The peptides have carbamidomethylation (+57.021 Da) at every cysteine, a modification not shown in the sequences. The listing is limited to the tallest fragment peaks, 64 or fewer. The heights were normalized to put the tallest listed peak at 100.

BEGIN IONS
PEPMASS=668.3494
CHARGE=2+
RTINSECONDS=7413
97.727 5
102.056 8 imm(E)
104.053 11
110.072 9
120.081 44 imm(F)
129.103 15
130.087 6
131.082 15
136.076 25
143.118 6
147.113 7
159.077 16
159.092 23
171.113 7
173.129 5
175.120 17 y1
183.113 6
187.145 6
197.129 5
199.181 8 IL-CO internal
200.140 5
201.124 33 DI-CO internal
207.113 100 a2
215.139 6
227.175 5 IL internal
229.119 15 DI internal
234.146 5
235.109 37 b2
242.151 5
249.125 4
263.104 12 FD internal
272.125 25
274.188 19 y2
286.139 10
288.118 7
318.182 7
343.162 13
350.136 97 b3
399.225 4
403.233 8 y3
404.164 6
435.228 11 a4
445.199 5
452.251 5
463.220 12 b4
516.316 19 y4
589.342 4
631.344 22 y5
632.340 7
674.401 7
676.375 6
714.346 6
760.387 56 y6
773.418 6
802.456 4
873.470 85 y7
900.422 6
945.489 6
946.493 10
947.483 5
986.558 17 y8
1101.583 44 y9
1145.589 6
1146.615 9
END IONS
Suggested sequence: SFDILEDIEVR (0.99)
Modifications: none; Formula: C59H94N14O21; Theoretical neutral mass: 1334.6718 Da; Mass error: +9.3 ppm; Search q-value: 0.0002; Species: Nematostella vectensis; Order not shown by the fragments: S1-F2

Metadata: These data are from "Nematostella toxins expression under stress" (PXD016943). The sample was obtained from Nematostella vectensis. The sample: material: whole polyps (3 females pooled); strain: North Carolina population; treatment: control (20 °C, normal conditions). Cleavage enzyme: trypsin. Instrument = Q Exactive; fragmentation = HCD.